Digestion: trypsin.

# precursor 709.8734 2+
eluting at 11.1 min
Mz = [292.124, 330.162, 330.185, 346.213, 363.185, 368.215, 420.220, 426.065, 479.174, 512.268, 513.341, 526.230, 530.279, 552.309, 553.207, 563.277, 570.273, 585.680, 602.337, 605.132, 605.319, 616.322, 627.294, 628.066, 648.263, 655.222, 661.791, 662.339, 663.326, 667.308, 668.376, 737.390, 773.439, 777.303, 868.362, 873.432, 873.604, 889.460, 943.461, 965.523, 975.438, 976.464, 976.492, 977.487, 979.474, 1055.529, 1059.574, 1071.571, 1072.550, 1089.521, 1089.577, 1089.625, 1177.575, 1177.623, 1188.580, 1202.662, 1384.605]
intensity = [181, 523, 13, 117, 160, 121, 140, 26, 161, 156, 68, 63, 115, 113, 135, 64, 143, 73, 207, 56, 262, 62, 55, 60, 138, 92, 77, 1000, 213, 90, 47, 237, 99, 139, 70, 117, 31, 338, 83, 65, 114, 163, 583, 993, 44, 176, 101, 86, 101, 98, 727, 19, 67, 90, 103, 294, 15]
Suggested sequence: SELISNIGIETDK
Confidence: 0.99
Theoretical neutral mass: 1417.7300 Da | Mass error: +1.6 ppm | Explained intensity: 45% | Bond coverage: 7 of 12 | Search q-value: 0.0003 | Observed mass: 1417.732 Da | Residues the ladder does not order: S1-E2, N6-I7, I9-E10, T11-K13
Marked peaks:
330.162: b3
363.185: y3
512.268: b5-H2O
530.279: b5
605.319: y5
627.294: b6-NH3
662.339: y6
889.460: y8
976.492: y9
1071.571: y10-H2O
1072.550: y10-NH3
1089.577: y10
1202.662: y11